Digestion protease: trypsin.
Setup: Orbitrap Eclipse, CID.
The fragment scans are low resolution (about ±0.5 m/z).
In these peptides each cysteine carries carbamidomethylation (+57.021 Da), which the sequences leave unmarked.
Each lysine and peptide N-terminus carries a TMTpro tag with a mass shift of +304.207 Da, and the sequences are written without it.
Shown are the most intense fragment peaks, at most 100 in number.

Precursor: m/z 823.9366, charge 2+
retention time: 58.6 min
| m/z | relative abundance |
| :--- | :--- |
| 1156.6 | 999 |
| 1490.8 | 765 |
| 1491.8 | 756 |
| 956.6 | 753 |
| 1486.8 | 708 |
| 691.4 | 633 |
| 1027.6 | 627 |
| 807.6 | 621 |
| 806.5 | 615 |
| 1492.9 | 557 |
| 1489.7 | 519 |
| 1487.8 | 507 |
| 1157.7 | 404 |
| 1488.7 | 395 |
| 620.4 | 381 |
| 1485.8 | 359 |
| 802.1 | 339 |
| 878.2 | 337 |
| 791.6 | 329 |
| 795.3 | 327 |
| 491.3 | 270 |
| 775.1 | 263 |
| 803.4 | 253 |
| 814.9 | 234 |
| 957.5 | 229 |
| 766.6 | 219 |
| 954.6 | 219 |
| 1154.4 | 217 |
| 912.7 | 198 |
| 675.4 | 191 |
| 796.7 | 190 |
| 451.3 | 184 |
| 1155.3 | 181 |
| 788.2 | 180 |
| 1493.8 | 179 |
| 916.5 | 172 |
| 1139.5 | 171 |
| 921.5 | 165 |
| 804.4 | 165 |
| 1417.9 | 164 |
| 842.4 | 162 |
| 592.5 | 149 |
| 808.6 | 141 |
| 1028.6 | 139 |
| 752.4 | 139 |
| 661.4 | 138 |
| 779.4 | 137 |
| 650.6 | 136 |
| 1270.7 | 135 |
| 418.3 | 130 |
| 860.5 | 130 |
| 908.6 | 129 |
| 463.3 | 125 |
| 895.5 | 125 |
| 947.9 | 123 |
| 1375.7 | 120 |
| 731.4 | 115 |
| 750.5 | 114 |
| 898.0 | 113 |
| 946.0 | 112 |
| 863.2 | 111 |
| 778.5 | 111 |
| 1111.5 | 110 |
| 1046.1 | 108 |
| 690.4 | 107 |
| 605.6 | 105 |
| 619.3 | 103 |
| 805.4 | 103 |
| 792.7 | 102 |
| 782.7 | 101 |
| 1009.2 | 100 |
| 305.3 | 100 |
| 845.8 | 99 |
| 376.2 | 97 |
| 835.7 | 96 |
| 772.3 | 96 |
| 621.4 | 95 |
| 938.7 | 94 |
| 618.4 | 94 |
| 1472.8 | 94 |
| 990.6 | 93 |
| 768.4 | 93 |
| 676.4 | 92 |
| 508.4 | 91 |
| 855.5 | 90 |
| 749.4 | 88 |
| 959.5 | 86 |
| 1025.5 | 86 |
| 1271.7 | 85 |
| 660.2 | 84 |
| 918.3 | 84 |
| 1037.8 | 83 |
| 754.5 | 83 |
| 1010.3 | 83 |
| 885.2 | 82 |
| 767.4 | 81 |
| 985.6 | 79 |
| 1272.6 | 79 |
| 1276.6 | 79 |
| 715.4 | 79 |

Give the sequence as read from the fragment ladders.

At charge 2+, a precursor m/z of 823.9366 gives a neutral mass of 1645.859 Da.

y series, reading in from the C-terminus, initial value water plus a proton (19.018):
y ion 618.4: +599.4 = a gap (residues unknown)
y ion 731.4: +113.0 = L/I
y ion 956.6: +225.2 = perhaps P + Q (order unknown)
y ion 1027.6: +71.0 = A
y ion 1156.6: +129.0 = E
From the last y ion to the whole peptide (MH+): 490.3 = W with the terminal +304.21

b ladder as read from the N-terminus, with a proton (1.007) as the base:
b1 491.3: +490.3 = W with the terminal +304.21
b2 620.4: +129.1 = E
b3 691.4: +71.0 = A
b5 916.5: +225.1 = perhaps P + Q (order unknown)
b ion 1276.6: +360.1 = a gap (residues unknown)
b ion 1375.7: +99.1 = V
b ion 1472.8: +97.1 = P
From: last b ion; to: whole peptide (MH+ - H2O); difference: 156.1 = R

Joining the ladders at b 1276.6 and y 618.4: 247.1 = perhaps C(+57.02) + S (order unknown)

What the steps support is WEA[gap 225.1]L[gap 247.1]VPR; they leave the rest open. L is written for L/I.

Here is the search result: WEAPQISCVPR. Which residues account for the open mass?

The gap of 225.1 is PQ, calculated 225.111.
The gap of 247.1 is SC(+57.02), calculated 247.063.
The whole peptide comes to 1645.857 Da, against 1645.859 measured.

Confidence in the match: 0.99
Explained peaks:
m/z 463.3: a1
m/z 491.3: b1
m/z 618.4: y5
m/z 620.4: b2
m/z 621.4: b2 M+1
m/z 691.4: b3
m/z 731.4: y6
m/z 814.9: prec-H2O^2
m/z 842.4: y7-NH3
m/z 916.5: b5
m/z 956.6: y8
m/z 957.5: y8 M+1
m/z 1027.6: y9
m/z 1028.6: y9 M+1
m/z 1156.6: y10
m/z 1157.7: y10 M+1
m/z 1276.6: b8
m/z 1375.7: b9
m/z 1472.8: b10